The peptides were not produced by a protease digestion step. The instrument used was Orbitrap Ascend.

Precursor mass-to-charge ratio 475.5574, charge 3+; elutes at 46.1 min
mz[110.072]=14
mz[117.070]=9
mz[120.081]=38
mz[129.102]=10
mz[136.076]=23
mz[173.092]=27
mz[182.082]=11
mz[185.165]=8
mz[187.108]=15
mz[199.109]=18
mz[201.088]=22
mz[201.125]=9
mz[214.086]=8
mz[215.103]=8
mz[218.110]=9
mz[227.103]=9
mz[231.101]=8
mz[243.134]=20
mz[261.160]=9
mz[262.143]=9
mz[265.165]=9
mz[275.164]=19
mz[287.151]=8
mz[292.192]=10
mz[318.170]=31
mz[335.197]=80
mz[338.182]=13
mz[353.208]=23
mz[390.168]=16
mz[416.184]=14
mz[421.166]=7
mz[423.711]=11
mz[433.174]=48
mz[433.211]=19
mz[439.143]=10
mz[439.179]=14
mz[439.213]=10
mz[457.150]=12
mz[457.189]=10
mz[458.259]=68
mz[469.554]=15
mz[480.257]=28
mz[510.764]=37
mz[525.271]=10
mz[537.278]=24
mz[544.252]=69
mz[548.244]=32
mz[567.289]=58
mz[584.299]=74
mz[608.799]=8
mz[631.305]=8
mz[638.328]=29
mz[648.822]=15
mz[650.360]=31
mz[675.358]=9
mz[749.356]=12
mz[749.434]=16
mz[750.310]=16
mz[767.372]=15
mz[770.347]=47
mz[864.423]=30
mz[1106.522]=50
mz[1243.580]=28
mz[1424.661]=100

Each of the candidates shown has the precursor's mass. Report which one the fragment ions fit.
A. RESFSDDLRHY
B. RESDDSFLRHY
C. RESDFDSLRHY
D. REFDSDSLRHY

D = REFDSDSLRHY. Matching b and y ions: 3 for A, 3 for B, 6 for C and 8 for D.

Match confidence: 0.99
What each peak is: 110.072 imm. H, 120.081 imm. F, 136.076 imm. Y, 182.082 y1, 338.182 y5(2+), 439.213 y7(2+), 469.554 p-18(3+), 548.244 b4, 675.358 y5, 750.310 b6, 1106.522 b9, 1243.580 b10, 1424.661 p